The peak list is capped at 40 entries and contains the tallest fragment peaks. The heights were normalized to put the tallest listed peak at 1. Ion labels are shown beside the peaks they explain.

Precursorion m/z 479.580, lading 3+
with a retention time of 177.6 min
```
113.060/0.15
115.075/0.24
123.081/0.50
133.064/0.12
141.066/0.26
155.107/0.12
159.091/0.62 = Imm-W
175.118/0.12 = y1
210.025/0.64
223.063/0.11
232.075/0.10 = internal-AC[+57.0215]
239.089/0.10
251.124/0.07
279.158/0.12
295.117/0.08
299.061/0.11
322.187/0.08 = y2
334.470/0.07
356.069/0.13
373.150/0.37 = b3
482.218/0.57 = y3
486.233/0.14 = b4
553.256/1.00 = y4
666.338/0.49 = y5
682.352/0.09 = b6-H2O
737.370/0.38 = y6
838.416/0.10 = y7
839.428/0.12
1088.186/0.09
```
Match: ADWLITALAC[+57.0215]FR, probability 90%
Modified residues: carbamidomethylation on C10
Theoretical neutral mass: 1435.7282 Da
Explained intensity: 57%
Bond coverage: 9 of 11
Species: Caenorhabditis elegans
Measured neutral mass: 1435.718 Da
Order not shown by the fragments: A1-W3

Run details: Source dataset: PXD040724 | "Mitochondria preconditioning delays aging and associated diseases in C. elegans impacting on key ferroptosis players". Biological source: Caenorhabditis elegans. Recorded for this sample: material: whole worms; extract: tryptic digest of worm lysate. The protease used was trypsin. Which instrument? Q Exactive.